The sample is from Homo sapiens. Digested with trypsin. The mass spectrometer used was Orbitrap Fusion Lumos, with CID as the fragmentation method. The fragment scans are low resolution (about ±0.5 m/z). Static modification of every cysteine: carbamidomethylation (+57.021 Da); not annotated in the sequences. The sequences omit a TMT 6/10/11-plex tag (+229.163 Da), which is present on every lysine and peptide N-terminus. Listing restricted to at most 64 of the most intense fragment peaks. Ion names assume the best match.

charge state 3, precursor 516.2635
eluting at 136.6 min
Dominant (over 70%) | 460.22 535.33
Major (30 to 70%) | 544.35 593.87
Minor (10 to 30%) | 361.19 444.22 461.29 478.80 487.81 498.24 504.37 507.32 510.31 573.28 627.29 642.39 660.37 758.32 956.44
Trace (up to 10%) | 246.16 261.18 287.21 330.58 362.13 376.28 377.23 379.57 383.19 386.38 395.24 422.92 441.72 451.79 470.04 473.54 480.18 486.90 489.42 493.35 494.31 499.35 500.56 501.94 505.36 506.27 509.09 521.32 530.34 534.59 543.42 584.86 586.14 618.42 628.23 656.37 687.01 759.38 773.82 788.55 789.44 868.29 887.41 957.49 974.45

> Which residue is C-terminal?
The residue is arginine (R).

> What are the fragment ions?
246.16	y2
361.19	y3
460.22	y4
573.28	y5
287.21	y5++
660.37	y6
789.44	y7
395.24	y7++
480.18	b2
627.29	b3
758.32	b4
887.41	b5
444.22	b5++
974.45	b6
487.81	b6++
544.35	b7++
593.87	b8++
956.44	b6-H2O
478.80	b6-H2O++
535.33	b7-H2O++
642.39	b9-H2O++ or y6-H2O
510.31	p-H2O+++
362.13	y3 M+1
461.29	y4 M+1
628.23	b3 M+1
759.38	b4 M+1
957.49	b6-H2O M+1

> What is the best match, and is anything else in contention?
SYFMESLVDAR
Estimated confidence: firm, 99%
Other contenders: nothing close

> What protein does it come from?
Liprin-alpha-3 (PPFIA3, O75145), residues 972 to 982.

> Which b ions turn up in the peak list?
b2, b3, b4, b5, b6, b7 and b8.

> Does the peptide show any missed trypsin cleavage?
No missed sites.